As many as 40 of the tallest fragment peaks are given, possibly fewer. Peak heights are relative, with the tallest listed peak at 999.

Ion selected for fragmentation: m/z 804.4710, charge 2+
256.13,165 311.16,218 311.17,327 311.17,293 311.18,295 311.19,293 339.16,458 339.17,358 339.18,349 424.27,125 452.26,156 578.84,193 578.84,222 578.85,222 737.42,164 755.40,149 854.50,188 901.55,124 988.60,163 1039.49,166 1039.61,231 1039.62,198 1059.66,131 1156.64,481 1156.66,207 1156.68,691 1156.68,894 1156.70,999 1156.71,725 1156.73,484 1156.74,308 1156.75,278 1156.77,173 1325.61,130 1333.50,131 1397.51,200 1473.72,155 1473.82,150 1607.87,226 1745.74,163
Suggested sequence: (pyro)-QNIIPASTGAAKAVGKV 90%
Chemical formula: C71H122N20O22; Monoisotopic mass: 1606.9043 Da; Mass error: +14.4 ppm; Bond coverage: 4 of 16; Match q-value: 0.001; Species: Homo sapiens; Precursor neutral mass: 1606.927 Da; Residues whose order the peaks leave open: Q1-I3, P5-A6, T8-V17
Interpreted peaks: {"int PAS": 256.13, "a3+": 311.17, "b3+": 339.16, "b4+": 452.26, "y13++": 578.84, "b16-NH3++": 737.42, "y10+": 901.55, "y11+": 988.60, "y13+": 1156.68, "b16-NH3+": 1473.82}

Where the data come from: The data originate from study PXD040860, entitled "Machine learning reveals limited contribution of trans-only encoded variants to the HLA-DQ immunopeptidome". In terms of species, the sample is from Homo sapiens. Conditions of this sample: run type: fraction series; strain: IHW09075; material: HLA-homozygous B lymphoblastoid cells; medium: RPMI with 15% fetal bovine serum and sodium pyruvate; extract: HLA-DQ-bound peptides (SPVL3 antibody affinity eluate); fraction: RP-HPLC fraction 20. Digestion protocol: none (no protease). Instrument: TripleTOF 5600.